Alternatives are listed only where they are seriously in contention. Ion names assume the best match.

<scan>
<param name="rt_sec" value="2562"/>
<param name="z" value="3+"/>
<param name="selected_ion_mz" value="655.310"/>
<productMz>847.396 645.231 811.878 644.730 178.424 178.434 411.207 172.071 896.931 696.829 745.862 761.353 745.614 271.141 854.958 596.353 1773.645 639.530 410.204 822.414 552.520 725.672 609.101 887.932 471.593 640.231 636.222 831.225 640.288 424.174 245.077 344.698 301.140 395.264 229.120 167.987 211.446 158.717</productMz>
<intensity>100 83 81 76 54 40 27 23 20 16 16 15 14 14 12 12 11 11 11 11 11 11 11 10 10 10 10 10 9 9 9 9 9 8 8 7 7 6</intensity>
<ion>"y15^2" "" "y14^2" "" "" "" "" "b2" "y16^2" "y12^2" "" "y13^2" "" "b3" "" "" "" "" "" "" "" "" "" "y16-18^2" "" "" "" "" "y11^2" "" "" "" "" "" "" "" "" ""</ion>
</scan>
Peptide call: GNVATEISTERDLGQCDR (confidence 90%)
Modifications: none; Calculated mass: 1962.9065 Da; Share of listed intensity explained: 35%; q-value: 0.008; Order not fixed by the main ion series: G1-N2, S8-R18

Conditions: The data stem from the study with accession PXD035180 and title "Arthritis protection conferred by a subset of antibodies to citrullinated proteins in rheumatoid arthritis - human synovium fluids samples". The material is from Homo sapiens. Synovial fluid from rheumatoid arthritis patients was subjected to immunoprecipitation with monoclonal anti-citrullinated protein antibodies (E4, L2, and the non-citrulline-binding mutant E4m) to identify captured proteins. Conditions of this sample: material: synovial fluid, immunoprecipitated; clinical group: rheumatoid arthritis. The digesting enzyme was trypsin. Spectra were acquired by HCD fragmentation; the instrument was Orbitrap Fusion Lumos.